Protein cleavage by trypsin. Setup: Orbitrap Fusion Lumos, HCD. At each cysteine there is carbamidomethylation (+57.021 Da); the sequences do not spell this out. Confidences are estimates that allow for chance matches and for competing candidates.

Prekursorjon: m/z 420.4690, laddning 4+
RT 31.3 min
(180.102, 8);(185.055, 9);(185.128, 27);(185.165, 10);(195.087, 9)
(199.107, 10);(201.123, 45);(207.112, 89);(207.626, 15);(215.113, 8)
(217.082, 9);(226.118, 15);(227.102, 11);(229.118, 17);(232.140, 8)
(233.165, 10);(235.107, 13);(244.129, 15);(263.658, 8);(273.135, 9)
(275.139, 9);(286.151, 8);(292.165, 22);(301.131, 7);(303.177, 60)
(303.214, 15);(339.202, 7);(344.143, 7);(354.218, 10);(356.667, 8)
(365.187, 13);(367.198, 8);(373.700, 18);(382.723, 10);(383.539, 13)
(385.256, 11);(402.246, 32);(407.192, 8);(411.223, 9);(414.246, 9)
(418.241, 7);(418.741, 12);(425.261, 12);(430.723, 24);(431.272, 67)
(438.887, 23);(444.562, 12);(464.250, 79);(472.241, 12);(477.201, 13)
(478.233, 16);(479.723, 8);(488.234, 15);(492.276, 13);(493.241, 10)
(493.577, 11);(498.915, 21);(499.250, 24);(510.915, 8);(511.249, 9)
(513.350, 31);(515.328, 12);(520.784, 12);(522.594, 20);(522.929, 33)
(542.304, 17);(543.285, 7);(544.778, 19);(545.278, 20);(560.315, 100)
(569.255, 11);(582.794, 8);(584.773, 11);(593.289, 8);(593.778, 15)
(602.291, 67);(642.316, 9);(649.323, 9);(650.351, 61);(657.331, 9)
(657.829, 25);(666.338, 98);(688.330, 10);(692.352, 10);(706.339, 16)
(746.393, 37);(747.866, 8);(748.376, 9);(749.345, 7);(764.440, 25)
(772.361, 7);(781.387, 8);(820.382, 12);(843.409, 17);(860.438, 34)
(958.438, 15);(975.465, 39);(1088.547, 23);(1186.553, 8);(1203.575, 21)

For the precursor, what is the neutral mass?
In daltons, 1677.847, from (m/z − 1.00728) × 4.

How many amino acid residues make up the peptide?
Number of residues: 13.

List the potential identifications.
LAYKDLDNWEQKR
How sure: almost certain

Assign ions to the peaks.
303.214  y2
431.272  y3
560.315  y4
746.393  y5
373.700  y5 2+
860.438  y6
430.723  y6 2+
975.465  y7
488.234  y7 2+
1088.547  y8
544.778  y8 2+
1203.575  y9
602.291  y9 2+
666.338  y10 2+
444.562  y10 3+
747.866  y11 2+
498.915  y11 3+
522.594  y12 3+
185.128  b2
414.246  y3-NH3
207.626  y3-NH3 2+
542.304  y4-H2O
543.285  y4-NH3
365.187  y5-NH3 2+
843.409  y6-NH3
958.438  y7-NH3
479.723  y7-NH3 2+
1186.553  y9-NH3
593.289  y9-H2O 2+
593.778  y9-NH3 2+
657.331  y10-H2O 2+
657.829  y10-NH3 2+
201.123  int DL-CO
207.112  int AY-CO
229.118  int DL
235.107  int AY
244.129  int KD
273.135  int NW-CO
292.165  int YK
301.131  int NW
344.143  int DLD
407.192  int YKD
472.241  int KDLD
499.250  y11 3+ M+1
522.929  y12 3+ M+1
545.278  y8 2+ M+1

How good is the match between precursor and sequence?
A theoretical m/z of 420.4691 puts the error at -0.3 ppm.